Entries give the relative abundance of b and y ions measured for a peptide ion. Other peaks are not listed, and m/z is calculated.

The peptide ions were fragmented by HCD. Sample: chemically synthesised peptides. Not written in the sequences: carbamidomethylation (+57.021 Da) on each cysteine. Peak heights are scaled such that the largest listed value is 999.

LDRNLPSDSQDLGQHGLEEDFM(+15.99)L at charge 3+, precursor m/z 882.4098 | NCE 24
132.102 50 y1+
279.137 380 y2+
355.203 10 b6++
426.206 80 y3+
456.233 20 b8++
499.262 20 b4+
499.749 30 b9++
541.233 10 y4+
563.778 30 b10++
612.346 150 b5+
621.291 120 b11++
677.833 70 b12++
706.344 20 b13++
770.374 20 b14++
796.431 20 b7+
838.903 60 b15++
867.414 100 b16++
911.458 110 b8+
923.956 230 b17++
988.477 270 b18++
998.490 20 b9+
1017.441 20 y18++
1052.998 220 b19++
1110.512 999 b20++
1126.549 40 b10+
1184.046 899 b21++
1241.576 90 b11+
1257.564 140 b22++
1291.562 30 y11+
1354.660 30 b12+
1519.673 10 y13+
1539.740 30 b14+
1676.799 10 b15+

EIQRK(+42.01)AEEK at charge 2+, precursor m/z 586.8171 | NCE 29
147.113 689 y1+
243.134 50 b2+
276.155 490 y2+
384.722 30 b6++
405.198 120 y3+
449.243 60 b7++
465.754 160 y7++
476.235 110 y4+
522.296 200 y8++
527.294 100 b4+
646.341 40 y5+
697.399 150 b5+
768.436 360 b6+
802.442 110 y6+
897.479 999 b7+
930.500 200 y7+
1026.521 899 b8+

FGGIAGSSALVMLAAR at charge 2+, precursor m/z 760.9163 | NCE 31
175.119 60 y1+
205.097 100 b2+
246.156 40 y2+
262.119 509 b3+
317.193 70 y3+
375.203 90 b4+
430.277 70 y4+
446.240 50 b5+
561.318 160 y5+
590.293 10 b7+
660.386 180 y6+
773.470 180 y7+
844.507 180 y8+
931.539 300 y9+
1018.571 250 y10+
1075.593 949 y11+
1146.630 999 y12+
1259.714 20 y13+
1316.735 20 y14+

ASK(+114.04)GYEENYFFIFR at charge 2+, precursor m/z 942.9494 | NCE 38
175.119 450 y1+
322.187 330 y2+
401.214 160 b3+
435.271 260 y3+
497.217 30 b8++
582.340 320 y4+
729.408 330 y5+
892.472 280 y6+
1006.515 480 y7+
1135.557 519 y8+
1264.600 609 y9+
1427.663 340 y10+
1484.684 999 y11+

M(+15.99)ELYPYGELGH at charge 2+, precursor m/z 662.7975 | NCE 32
277.085 629 b2+
390.169 639 b3+
468.217 120 y8++
524.759 20 y9++
675.310 210 y6+
772.362 50 y7+
935.426 999 y8+
1048.510 130 y9+

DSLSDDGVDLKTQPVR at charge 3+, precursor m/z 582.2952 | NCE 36
175.119 260 y1+
203.066 440 b2+
274.187 20 y2+
316.150 50 b3+
364.724 70 y6++
371.240 460 y3+
403.182 10 b4+
421.266 150 y7++
478.780 160 y8++
499.299 230 y4+
528.314 70 y9++
556.825 370 y10++
600.346 999 y5+
614.338 290 y11++
671.852 240 y12++
715.368 609 y13++
728.441 719 y6+
771.910 90 y14++
841.525 539 y7+
956.552 909 y8+
1055.621 70 y9+
1112.642 100 y10+
1227.669 90 y11+

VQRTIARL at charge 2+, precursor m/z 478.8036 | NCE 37
132.102 305 y1+
228.134 442 b2+
288.203 137 y2+
359.240 536 y3+
365.240 63 y6++
384.235 284 b3+
413.256 452 b7++
429.269 210 y7++
472.324 379 y4+
485.283 221 b4+
573.372 999 y5+
598.367 484 b5+
669.404 873 b6+